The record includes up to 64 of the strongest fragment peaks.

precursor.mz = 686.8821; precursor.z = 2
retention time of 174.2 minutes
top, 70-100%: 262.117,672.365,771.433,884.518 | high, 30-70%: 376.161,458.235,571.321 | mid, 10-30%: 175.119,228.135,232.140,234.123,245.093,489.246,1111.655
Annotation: 175.12 y1 +R | 232.14 y2 +G | 458.24 y4 +PE | 571.32 y5 +L | 672.37 y6 +T | 771.43 y7 +V | 884.52 y8 +L | 1111.66 y10 +NL | 262.12 b2 +NF | 376.16 b3 +N | 489.25 b4 +L | 245.09 b2-NH3 | 234.12 a2 | 228.14 NL internal
Top candidate: NFNLLVTLPEGR, almost certain
Modifications: none | Chemical formula: C62H101N17O18 | Precursor error: -1.0 ppm | Intensity explained: 100% | Bond coverage: 9 of 11 | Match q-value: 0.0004 | Observed mass: 1371.750 Da

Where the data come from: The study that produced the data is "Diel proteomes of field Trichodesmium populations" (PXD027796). The sample: organism: Trichodesmium; material: colonies of mixed morphology; setting: open ocean surface, subtropical Atlantic; extract: SDS protein extract, tryptic digest. Cleavage enzyme: trypsin. Run on Q Exactive HF.